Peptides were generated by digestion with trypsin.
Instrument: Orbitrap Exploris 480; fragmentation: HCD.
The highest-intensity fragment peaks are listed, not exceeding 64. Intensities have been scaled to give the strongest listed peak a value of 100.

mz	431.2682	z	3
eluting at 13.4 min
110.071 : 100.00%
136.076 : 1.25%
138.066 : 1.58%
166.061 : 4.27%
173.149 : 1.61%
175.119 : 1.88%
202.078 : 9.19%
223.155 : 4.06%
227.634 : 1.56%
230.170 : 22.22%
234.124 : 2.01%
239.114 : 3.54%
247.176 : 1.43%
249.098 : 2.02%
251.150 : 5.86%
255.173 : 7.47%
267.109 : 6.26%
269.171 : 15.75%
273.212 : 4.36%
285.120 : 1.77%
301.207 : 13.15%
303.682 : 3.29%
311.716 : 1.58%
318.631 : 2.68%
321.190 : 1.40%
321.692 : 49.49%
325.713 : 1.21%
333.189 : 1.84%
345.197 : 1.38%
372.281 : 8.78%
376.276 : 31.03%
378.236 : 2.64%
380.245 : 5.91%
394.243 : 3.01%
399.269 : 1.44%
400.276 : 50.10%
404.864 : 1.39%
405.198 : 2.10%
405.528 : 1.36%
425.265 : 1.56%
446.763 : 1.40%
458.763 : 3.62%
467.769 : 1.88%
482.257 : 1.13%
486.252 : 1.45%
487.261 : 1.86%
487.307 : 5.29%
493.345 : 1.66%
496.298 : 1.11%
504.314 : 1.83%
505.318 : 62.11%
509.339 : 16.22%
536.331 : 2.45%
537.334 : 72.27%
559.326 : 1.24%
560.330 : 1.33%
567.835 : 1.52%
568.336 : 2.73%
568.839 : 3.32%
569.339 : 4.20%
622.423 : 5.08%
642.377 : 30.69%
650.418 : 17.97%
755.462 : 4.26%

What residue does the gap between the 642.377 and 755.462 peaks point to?
Between the peaks lies a gap of 113.085, matching leucine or isoleucine (L/I), for which the residue mass is 113.084.

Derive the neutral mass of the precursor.
1290.783 Da, the result of (m/z minus 1.00728) times 3.

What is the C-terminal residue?
K, lysine.

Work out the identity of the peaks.
* 110.071 = immonium H
* 223.155 = int HI-CO
* 230.170 = whole tag
* 239.114 = int HE-CO
* 249.098 = int HE-H2O
* 251.150 = int HI
* 267.109 = int HE
* 269.171 = b(3)^2
* 273.212 = a(1)
* 301.207 = b(1)
* 321.692 = y(3)^2
* 325.713 = b(4)^2
* 372.281 = a(2)
* 376.276 = y(1)
* 378.236 = y(4)^2
* 394.243 = b(5)^2
* 400.276 = b(2)
* 425.265 = precursor-H2O^3
* 446.763 = y(5)^2
* 458.763 = b(6)^2
* 487.307 = y(2)-H2O
* 496.298 = y(6)^2
* 505.318 = y(2)
* 509.339 = a(3)
* 537.334 = b(3)
* 622.423 = a(4)
* 642.377 = y(3)
* 650.418 = b(4)
* 755.462 = y(4)

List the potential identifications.
- (+229.16)-AVHIHEK(+229.16), 0.99

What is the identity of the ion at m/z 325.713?
m/z 325.713 is identified as b(4)^2, representing the first 4 residues (AVHI), charge 2+.